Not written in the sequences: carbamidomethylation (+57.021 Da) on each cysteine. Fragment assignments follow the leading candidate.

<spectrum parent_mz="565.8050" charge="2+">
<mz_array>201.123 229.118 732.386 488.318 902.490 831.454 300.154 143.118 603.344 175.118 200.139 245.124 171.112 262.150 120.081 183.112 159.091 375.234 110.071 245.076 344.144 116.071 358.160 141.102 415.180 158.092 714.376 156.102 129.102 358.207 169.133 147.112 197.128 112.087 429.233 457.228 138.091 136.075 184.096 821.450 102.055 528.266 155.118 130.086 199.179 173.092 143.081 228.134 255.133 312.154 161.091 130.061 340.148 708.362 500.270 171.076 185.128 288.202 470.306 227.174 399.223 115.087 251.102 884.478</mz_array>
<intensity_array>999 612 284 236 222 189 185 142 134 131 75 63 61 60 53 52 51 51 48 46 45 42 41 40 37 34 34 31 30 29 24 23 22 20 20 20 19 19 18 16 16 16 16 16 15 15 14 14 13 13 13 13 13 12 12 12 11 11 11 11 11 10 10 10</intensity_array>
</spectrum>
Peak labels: 175.118 is y1+ +R, 262.150 is y2+ +S, 375.234 is y3+ +I, 488.318 is y4+ +I, 603.344 is y5+ +D, 732.386 is y6+ +E, 831.454 is y7+ +V, 902.490 is y8+ +A, 229.118 is b2+ +DL, 300.154 is b3+ +A, 399.223 is b4+ +V, 528.266 is b5+ +E, 158.092 is y1-NH3+, 245.124 is y2-NH3+, 358.207 is y3-NH3+, 470.306 is y4-H2O+, 714.376 is y6-H2O+, 884.478 is y8-H2O+, 201.123 is a2+, 500.270 is a5+, 143.118 is int. AV-CO, 171.112 is int. AV, 185.128 is int. LA, 199.179 is int. II-CO, 227.174 is int. II, 245.076 is int. ED, 340.148 is int. EDI-H2O, 344.144 is int. VED, 358.160 is int. EDI, 415.180 is int. AVED, 429.233 is int. DIIS, 457.228 is int. VEDI, 102.055 is imm. E, 112.087 is imm. R-NH3
First choice: DLAVEDIISR
Match probability: 0.99
Modified residues: none
Formula: C48H83N13O18
Monoisotopic mass: 1129.5979 Da
Precursor error: -2.2 ppm
Matched intensity: 84%
Cleavages seen: 8 of 9
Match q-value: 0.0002
From protein: Complement C8 alpha chain (C8a, D3ZWD6)
Position in protein: 413-422
Neutral mass: 1129.595 Da
Order not shown by the fragments: D1-L2

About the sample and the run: The sample originates from Rattus norvegicus. For digestion, trypsin was used.